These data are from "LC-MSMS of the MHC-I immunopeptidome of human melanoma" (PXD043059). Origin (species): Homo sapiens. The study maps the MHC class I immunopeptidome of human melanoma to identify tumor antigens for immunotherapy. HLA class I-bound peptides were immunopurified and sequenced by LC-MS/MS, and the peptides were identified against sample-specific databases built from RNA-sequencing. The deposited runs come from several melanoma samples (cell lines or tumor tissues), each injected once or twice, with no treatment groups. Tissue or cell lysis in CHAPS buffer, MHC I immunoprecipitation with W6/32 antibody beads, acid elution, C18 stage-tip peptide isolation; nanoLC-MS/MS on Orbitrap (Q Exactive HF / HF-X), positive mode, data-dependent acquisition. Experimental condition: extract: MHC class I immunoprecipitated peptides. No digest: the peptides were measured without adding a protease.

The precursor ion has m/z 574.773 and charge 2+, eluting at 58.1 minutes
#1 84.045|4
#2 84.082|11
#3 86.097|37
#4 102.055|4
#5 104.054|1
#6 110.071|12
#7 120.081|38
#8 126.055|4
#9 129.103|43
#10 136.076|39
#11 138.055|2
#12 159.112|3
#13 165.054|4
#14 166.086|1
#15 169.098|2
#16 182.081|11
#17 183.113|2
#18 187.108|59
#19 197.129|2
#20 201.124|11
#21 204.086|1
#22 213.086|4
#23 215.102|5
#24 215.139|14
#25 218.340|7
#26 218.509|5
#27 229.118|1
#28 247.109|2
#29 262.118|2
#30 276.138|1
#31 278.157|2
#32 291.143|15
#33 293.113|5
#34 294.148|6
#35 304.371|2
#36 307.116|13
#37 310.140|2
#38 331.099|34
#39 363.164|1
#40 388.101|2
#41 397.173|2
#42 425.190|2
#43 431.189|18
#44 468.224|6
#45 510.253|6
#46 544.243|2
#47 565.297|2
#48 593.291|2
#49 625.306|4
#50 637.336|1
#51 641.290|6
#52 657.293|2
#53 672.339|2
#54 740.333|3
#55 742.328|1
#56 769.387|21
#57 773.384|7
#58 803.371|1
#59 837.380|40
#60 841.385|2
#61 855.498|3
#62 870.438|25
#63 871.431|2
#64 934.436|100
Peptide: DVPPDSLM[+15.9949]KM
ID confidence: medium
Lower-ranked matches: DVPPDSLMKM[+15.9949] [very low]
Positional isomers that this scan does not fully resolve.
Taxon: Homo sapiens
Matched peaks for the leading candidate:
934.436	y8
187.108	a2
837.380	y7
86.097	Imm-L/I
870.438	y8-CH4SO
84.082	Imm-K-NH3
773.384	y7-CH4SO
510.253	internal PPDSL
294.148	b3-H2O
215.102	b2
625.306	y5
740.333	y6
657.293	internal PPDSLM[+15.9949]
310.140	internal PPD
425.190	y3
278.157	y2
397.173	internal PPDS
104.054	Imm-M